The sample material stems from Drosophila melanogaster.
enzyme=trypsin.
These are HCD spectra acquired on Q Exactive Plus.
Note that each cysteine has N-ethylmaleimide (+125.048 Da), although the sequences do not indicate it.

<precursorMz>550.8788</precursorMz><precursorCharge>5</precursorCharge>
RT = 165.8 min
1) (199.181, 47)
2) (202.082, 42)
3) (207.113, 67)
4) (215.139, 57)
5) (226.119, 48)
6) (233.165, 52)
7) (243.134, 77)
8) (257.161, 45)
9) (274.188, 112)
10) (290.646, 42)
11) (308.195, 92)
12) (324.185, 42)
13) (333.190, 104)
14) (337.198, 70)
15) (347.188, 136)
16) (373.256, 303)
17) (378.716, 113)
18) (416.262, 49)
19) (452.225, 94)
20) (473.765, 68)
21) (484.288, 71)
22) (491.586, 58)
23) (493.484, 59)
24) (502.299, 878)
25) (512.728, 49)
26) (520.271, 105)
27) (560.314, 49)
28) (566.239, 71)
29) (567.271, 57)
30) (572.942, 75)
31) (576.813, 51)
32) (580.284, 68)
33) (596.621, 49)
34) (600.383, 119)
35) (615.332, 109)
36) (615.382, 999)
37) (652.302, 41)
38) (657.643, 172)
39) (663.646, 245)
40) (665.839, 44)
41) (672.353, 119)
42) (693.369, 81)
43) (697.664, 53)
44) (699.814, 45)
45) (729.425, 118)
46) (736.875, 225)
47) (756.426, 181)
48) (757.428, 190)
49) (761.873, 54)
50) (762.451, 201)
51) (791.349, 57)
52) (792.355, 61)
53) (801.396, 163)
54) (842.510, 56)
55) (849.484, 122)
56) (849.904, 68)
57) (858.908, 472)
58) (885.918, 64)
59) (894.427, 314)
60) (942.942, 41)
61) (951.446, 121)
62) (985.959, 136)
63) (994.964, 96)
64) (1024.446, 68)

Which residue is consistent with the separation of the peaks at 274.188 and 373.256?
The residue mass of valine (V) is 99.068, which matches the gap of 99.068.

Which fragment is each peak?
* 274.188 = y2+
* 373.256 = y3+
* 502.299 = y4+
* 615.382 = y5+
* 308.195 = y5++
* 762.451 = y6+
* 849.484 = y7+
* 337.198 = b3+
* 452.225 = b4+
* 580.284 = b6+
* 290.646 = b6++
* 693.369 = b7+
* 347.188 = b7++
* 473.765 = b9++
* 615.332 = b11++
* 672.353 = b12++
* 736.875 = b13++
* 491.586 = b13+++
* 801.396 = b14++
* 858.908 = b15++
* 572.942 = b15+++
* 894.427 = b16++
* 596.621 = b16+++
* 951.446 = b17++
* 994.964 = b18++
* 663.646 = b18+++
* 257.161 = y2-NH3+
* 484.288 = y4-H2O+
* 849.904 = b15-H2O++
* 885.918 = b16-NH3++
* 942.942 = b17-NH3++
* 985.959 = b18-H2O++
* 202.082 = internal NS
* 215.139 = internal LE-CO
* 243.134 = internal LE

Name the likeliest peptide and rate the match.
KAHN[+0.9840]GALPRPWNEEDANSFLEVVR (very strong, 98%)

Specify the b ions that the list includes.
b3, b4, b6, b7, b9, b11, b12, b13, b14, b15, b16, b17 and b18.